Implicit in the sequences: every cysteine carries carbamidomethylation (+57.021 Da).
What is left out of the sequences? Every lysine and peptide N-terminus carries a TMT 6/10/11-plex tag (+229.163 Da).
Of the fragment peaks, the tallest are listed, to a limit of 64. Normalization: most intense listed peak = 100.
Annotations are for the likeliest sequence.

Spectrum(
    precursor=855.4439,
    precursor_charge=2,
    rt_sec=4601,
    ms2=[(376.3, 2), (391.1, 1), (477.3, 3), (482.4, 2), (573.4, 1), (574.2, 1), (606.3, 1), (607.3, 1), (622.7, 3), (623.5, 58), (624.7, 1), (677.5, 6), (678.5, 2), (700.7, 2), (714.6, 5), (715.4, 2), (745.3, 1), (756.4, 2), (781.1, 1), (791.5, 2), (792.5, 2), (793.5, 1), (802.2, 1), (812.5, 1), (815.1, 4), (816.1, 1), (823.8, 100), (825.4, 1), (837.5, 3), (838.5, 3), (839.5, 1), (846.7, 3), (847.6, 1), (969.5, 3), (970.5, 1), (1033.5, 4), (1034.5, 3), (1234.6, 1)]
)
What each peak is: y1 (376.3), y4 (677.5), y4 iso1 (678.5), b7 (1033.5)
Likeliest peptide: QM[Oxidation]GNLEDAETK
ID confidence: 90%
Modified residues: oxidation on M2 | Theoretical neutral mass: 1708.8707 Da | Intensity explained: 6% | Bonds covered: 2 of 10 | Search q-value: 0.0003 | Protein match: Protein ELYS (AHCTF1, Q8WYP5) | Protein's organism: Homo sapiens | Measured neutral mass: 1708.873 Da | Residues the ladder does not order: Q1-D7, A8-T10

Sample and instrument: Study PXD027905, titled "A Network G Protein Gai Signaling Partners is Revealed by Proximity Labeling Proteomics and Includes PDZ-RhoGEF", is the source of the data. In terms of species, the sample is from Homo sapiens. For digestion, trypsin was used. MS/MS on Orbitrap Fusion, fragmentation by CID. Fragment masses are of low resolution, good to about 0.5 m/z.